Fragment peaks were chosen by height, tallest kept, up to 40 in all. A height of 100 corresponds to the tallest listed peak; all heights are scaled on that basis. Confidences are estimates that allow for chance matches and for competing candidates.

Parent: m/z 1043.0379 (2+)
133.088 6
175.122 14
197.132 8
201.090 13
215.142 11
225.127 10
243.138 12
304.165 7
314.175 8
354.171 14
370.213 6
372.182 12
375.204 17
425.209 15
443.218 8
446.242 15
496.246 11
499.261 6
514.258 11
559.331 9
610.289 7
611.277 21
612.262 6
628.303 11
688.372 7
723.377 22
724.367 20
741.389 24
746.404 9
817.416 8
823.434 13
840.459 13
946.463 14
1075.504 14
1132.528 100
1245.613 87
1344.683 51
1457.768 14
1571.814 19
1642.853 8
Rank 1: ELEAANLVLGEEEELAAER
Conf.: firm
PTMs: none
Molecular formula: C88H145N23O35
Explained intensity: 95%
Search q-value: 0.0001
Taxon: Brochothrix thermosphacta
Precursor neutral mass: 2084.061 Da
Order taken from the database: E1-L2
Marked peaks:
133.088 6 ?
175.122 14 y1
197.132 8 ?
201.090 13 int(EA)
215.142 11 a2
225.127 10 b2-H2O
243.138 12 b2
304.165 7 y2
314.175 8 int(LEA)
354.171 14 b3-H2O
370.213 6 int(AANL)
372.182 12 b3
375.204 17 y3
425.209 15 b4-H2O
443.218 8 b4
446.242 15 y4
496.246 11 b5-H2O
499.261 6 ?
514.258 11 b5
559.331 9 y5
610.289 7 b6-H2O
611.277 21 b6-NH3
612.262 6 ?
628.303 11 b6
688.372 7 y6
723.377 22 b7-H2O
724.367 20 b7-NH3
741.389 24 b7
746.404 9 ?
817.416 8 y7
823.434 13 b8-NH3
840.459 13 b8
946.463 14 y8
1075.504 14 y9
1132.528 100 y10
1245.613 87 y11
1344.683 51 y12
1457.768 14 y13
1571.814 19 y14
1642.853 8 y15

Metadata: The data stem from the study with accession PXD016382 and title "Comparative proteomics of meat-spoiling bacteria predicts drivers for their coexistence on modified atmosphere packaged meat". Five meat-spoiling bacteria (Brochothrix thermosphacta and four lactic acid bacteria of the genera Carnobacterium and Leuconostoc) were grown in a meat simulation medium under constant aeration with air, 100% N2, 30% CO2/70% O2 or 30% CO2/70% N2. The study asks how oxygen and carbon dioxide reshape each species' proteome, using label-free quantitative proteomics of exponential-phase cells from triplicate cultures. Protein cleavage by trypsin. Instrument: Q Exactive HF-X (fragmentation by HCD).